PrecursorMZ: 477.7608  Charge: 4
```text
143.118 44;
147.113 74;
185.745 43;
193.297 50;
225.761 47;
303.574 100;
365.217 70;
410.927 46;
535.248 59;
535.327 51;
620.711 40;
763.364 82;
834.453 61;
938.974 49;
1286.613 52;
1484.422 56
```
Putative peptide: KEYGGLDVLVNNAGIAFK
Estimated confidence: strong, 90%
Modifications: none | Formula: C87H138N22O26 | Matched intensity: 43% | Protein: Carbonyl reductase [NADPH] 1 (CBR1, Q3SZD7) | Protein positions: 79-96 | Organism: Bos taurus
Peaks accounted for:
```text
143.118 44 (n/a);
147.113 74 (y1);
185.745 43 (n/a);
193.297 50 (n/a);
225.761 47 (n/a);
303.574 100 (n/a);
365.217 70 (y3);
410.927 46 (n/a);
535.248 59 (b5);
535.327 51 (y5);
620.711 40 (n/a);
763.364 82 (b7);
834.453 61 (y8);
938.974 49 (n/a);
1286.613 52 (n/a);
1484.422 56 (n/a)
```

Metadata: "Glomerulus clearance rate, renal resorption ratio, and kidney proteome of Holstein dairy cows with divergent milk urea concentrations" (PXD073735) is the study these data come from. Source organism: Bos taurus. Enzymatic digestion was performed using trypsin. Measured on Q Exactive HF.